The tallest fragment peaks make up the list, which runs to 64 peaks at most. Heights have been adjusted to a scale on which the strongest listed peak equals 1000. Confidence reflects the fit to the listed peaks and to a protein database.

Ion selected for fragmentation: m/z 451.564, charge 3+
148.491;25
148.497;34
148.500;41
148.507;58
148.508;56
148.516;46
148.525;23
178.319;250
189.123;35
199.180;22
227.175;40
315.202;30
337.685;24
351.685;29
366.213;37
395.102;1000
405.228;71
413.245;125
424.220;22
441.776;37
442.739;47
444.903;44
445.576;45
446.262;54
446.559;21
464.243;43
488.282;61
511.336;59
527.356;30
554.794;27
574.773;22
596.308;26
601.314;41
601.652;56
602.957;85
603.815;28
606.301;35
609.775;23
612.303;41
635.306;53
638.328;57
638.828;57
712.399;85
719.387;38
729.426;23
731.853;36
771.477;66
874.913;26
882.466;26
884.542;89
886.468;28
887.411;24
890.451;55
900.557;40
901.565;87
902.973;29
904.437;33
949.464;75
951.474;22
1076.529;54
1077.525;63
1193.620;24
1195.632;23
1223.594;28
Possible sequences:
#1 MKQNSLNGWFK - 90%
Mods: none; Molecular formula: C61H93N17O16S; Calculated mass: 1351.6707 Da; Explained intensity: 15%; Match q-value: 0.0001; Precursor neutral mass: 1351.670 Da
Explained peaks:
- z3, 464.243
- z5, 635.306
- z8, 949.464
- z9, 1077.525
- b6^2, 351.685
- c3, 405.228
- c5, 606.301
- c6, 719.387
- c8, 890.451
- c9, 1076.529
- c10, 1223.594
- c10^2, 612.303

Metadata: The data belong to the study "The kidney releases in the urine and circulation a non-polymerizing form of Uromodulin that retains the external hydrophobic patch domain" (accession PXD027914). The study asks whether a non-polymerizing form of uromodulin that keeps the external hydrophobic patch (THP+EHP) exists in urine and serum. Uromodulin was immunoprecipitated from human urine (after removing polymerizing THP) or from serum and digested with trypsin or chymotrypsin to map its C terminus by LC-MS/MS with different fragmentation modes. Sample conditions: organism: Homo sapiens; method: Orbitrap Fusion Lumos, trypsin digest, EThcD. Digest: trypsin. Tandem mass spectra were obtained by EThcD.